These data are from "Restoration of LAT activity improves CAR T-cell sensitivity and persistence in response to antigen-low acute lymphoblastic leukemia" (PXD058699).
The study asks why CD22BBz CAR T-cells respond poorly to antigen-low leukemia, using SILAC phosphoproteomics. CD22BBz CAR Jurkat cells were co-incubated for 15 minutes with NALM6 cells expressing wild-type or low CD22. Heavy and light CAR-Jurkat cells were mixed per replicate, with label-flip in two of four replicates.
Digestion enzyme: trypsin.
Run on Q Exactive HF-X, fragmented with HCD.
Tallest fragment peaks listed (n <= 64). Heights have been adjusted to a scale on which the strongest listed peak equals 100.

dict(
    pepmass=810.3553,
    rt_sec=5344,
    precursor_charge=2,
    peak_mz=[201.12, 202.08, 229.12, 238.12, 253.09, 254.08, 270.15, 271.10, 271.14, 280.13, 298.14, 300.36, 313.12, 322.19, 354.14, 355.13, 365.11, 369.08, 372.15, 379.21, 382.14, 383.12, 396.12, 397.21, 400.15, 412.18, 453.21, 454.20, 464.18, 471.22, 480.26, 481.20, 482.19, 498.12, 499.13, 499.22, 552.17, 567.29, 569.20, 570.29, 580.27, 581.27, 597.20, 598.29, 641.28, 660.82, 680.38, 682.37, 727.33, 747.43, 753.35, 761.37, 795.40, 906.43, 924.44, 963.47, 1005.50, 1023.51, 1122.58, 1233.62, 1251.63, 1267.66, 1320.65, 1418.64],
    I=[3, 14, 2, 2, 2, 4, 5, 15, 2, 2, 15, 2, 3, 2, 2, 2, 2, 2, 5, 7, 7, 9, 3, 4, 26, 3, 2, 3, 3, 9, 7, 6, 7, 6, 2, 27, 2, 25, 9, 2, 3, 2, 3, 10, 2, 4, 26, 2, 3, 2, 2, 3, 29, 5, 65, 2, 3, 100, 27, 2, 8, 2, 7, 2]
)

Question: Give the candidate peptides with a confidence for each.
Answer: SNS(+79.97)EVVEDISTGFR
Probability correct: 99%

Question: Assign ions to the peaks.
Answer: 322.19 -> y2, 379.21 -> y3, 480.26 -> y4, 567.29 -> y5, 680.38 -> y6, 795.40 -> y7, 924.44 -> y8, 1023.51 -> y9, 1122.58 -> y10, 1251.63 -> y11, 1418.64 -> y12, 202.08 -> b2, 369.08 -> b3, 498.12 -> b4, 597.20 -> b5, 906.43 -> y8-H2O, 1005.50 -> y9-H2O, 1233.62 -> y11-H2O, 1320.65 -> y12-H3PO4, 660.82 -> y12-H3PO4++, 271.10 -> b3-H3PO4, 400.15 -> b4-H3PO4, 499.22 -> b5-H3PO4, 598.29 -> b6-H3PO4, 727.33 -> b7-H3PO4, 569.20 -> a5, 761.37 -> precursor-H3PO4++, 201.12 -> int. IS, 229.12 -> int. EV, 396.12 -> int. S(+79.97)EV

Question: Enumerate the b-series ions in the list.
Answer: b2, b3, b4 and b5.

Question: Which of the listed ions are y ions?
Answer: y2, y3, y4, y5, y6, y7, y8, y9, y10, y11 and y12.

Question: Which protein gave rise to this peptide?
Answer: Tyrosine-protein kinase ITK/TSK (ITK, Q08881), residues 563 to 576.

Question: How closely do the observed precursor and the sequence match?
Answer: Theory gives m/z 810.3511; the error is then +5.2 ppm.